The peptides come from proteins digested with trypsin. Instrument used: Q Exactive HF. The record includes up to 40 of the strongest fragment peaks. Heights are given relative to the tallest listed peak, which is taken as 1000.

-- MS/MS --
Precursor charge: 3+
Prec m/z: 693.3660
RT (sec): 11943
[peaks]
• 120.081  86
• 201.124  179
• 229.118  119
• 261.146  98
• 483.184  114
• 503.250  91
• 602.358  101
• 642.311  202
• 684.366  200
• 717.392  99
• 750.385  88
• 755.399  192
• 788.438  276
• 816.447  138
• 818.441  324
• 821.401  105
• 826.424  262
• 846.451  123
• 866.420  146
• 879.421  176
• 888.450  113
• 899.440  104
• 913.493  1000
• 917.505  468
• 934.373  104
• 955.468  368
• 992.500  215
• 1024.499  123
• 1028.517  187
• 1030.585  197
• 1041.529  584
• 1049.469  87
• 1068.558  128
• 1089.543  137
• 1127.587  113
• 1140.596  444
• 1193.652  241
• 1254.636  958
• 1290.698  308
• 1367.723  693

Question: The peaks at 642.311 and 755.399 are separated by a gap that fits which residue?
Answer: Gap of 113.088 observed, consistent with residue mass 113.084 for leucine or isoleucine (L/I).

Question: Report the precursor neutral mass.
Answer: Mass (neutral) 2077.076 Da, computed as (m/z − 1.00728) × 3.

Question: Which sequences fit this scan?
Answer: {"DLASPNILNVQSALHC(+57.02)VAR": "99%"}

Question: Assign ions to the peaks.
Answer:
y5	642.31
y6	755.40
y9	1041.53
y10	1140.60
y11	1254.64
y12	1367.72
y12++	684.37
y15++	846.45
b2	229.12
y9-NH3	1024.50
a2	201.12

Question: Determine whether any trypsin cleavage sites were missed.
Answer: Zero missed sites.

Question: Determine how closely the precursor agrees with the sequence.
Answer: The mass error is +1.1 ppm, as the calculated m/z is 693.3652.